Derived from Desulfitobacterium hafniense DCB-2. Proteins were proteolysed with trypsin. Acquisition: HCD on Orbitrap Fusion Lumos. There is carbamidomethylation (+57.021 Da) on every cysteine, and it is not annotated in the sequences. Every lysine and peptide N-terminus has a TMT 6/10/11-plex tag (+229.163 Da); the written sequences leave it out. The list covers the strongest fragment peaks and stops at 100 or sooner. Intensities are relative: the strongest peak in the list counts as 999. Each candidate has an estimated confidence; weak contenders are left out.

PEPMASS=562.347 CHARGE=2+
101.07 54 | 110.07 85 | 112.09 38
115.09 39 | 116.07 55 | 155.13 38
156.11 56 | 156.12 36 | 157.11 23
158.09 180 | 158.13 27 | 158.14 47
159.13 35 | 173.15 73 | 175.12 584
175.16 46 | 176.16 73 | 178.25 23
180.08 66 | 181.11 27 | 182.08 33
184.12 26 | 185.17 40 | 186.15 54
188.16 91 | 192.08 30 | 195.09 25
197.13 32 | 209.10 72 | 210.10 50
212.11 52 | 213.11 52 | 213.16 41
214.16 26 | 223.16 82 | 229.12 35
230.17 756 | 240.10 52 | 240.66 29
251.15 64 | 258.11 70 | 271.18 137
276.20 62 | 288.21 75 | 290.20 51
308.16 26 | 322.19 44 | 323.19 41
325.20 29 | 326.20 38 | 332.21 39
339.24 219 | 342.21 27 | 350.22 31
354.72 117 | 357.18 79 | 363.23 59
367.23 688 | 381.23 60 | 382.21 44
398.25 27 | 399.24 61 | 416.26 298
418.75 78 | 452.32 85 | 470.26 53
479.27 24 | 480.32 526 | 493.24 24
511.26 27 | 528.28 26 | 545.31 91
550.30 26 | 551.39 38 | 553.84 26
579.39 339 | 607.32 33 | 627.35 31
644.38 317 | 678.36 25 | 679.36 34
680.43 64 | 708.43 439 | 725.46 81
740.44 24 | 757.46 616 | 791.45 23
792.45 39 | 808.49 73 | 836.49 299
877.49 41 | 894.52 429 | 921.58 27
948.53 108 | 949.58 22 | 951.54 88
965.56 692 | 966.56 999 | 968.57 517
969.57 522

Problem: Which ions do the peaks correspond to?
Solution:
y1 +R	175.12
y2 +L	288.21
y3 +Q	416.26
y4 +E	545.31
y5 +V	644.38
y6 +I	757.46
b1 +H	367.23
b2 +I	480.32
b3 +V	579.39
b4 +E	708.43
b4++	354.72
b5 +Q	836.49
b5++	418.75
b6 +L	949.58
y1-H2O	157.11
y1-NH3	158.09
y2-NH3	271.18
y3-H2O	398.25
y3-NH3	399.24
y4-NH3	528.28
y5-NH3	627.35
y6-NH3	740.44
a1	339.24
a2	452.32
a3	551.39
a4	680.43
a5	808.49
a6	921.58
prec-NH3++	553.84
int(IV-CO)	185.17
int(IV)	213.16
int(VE)	229.12
int(EQ-H2O)	240.10
int(EQ)	258.11
int(IVE)	342.21
int(VEQ)	357.18
int(IVEQ)	470.26
imm. Q	101.07
imm. H	110.07
imm. R-NH3	112.09
tag ion	230.17

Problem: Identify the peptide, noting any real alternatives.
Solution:
1. HIVEQLR | 99%